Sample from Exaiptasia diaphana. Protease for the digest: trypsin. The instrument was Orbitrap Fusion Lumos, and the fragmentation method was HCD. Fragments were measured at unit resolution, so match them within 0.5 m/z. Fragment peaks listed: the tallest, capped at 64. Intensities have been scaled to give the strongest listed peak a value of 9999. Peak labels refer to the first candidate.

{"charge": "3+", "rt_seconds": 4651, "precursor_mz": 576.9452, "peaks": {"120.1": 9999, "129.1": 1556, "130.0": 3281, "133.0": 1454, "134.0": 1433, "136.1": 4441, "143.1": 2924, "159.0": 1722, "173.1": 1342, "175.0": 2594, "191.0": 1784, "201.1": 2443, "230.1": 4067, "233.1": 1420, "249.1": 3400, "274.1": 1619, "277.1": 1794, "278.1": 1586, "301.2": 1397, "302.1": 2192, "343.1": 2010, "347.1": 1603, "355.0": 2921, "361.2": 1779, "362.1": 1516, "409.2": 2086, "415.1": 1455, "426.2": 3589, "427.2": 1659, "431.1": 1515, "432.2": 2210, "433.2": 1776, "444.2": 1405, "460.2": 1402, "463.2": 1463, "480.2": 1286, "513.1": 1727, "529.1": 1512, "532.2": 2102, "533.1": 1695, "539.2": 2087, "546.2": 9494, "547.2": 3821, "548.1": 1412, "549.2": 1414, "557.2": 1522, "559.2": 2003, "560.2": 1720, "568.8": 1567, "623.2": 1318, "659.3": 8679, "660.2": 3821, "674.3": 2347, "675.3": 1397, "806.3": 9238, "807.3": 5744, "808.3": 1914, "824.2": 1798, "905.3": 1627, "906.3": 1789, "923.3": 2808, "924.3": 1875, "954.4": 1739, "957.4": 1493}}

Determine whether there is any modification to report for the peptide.
Yes. Modification(s): carbamidomethylation on C5.

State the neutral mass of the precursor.
Taking the proton mass 1.00728 off the m/z and then multiplying by 3 gives 1727.814 Da.

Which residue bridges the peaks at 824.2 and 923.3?
That is a gap of 99.1, so it matches valine (V) (residue mass 99.1).

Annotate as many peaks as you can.
175.0 y1 | 361.2 y2 | 432.2 y3 | 546.2 y4 | 659.3 y5 | 806.3 y6 | 277.1 b2 | 463.2 b4 | 623.2 b5 | 824.2 b7 | 923.3 b8 | 343.1 y2-H2O | 415.1 y3-NH3 | 249.1 a2 | 905.3 b8-H2O or y7 | 120.1 imm. F | 136.1 imm. Y | 159.0 imm. W | 547.2 y4 13C | 660.2 y5 13C | 807.3 y6 13C | 924.3 b8 13C

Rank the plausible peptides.
1) YLGEC(cam)SNVFINAWR: 99%

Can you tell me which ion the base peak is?
The peak at m/z 120.1 is imm. F: the immonium ion of phenylalanine.

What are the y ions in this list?
y1, y2, y3, y4, y5 and y6.